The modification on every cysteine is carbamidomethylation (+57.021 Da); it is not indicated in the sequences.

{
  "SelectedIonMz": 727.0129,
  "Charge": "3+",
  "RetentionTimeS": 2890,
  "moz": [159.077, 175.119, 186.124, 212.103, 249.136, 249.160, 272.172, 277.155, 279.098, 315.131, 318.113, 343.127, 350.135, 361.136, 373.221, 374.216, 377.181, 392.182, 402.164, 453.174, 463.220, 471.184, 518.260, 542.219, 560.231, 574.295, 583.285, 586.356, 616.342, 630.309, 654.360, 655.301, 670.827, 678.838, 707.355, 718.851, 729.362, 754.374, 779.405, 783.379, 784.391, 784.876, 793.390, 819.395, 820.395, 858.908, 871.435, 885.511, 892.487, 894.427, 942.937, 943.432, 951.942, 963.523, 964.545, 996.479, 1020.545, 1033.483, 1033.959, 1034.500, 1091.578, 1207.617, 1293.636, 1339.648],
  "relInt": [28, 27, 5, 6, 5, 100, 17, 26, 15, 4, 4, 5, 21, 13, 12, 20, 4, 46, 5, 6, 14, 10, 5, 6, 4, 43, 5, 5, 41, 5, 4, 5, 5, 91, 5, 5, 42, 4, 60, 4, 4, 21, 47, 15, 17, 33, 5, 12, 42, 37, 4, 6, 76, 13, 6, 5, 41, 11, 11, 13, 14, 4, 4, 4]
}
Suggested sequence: LYDAMQTPGPYRPDAEGAAR
ID confidence: 0.99
PTMs: none | Precursor mass error: +0.2 ppm | Explained intensity: 59% | Bond coverage: 11 of 19 | Protein's organism: Paracoccus denitrificans | Measured neutral mass: 2178.017 Da | Stretches of unproven order: G9-D14, A15-E16, G17-A19
Marked peaks:
175.119 y1
249.160 a2
277.155 b2
279.098 internal YD
318.113 internal DAM
350.135 internal YDA
374.216 y4
392.182 b3
463.220 b4
574.295 y6
630.309 y12++
678.838 y13++
729.362 y14++
784.391 y15-H2O++
784.876 y15-NH3++
793.390 y15++
858.908 y16++
894.427 y17++
942.937 y18-H2O++
943.432 y18-NH3++
951.942 y18++
1033.483 y19++
1339.648 y13-NH3

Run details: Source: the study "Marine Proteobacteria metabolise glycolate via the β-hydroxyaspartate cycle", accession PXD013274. The sample material stems from Paracoccus denitrificans PD1222. Recorded for this sample: strain: PD1222; material: cells; time: mid-exponential phase; extract: SDS lysate, tryptic peptides (SP3). enzyme=trypsin. The instrument was Q Exactive.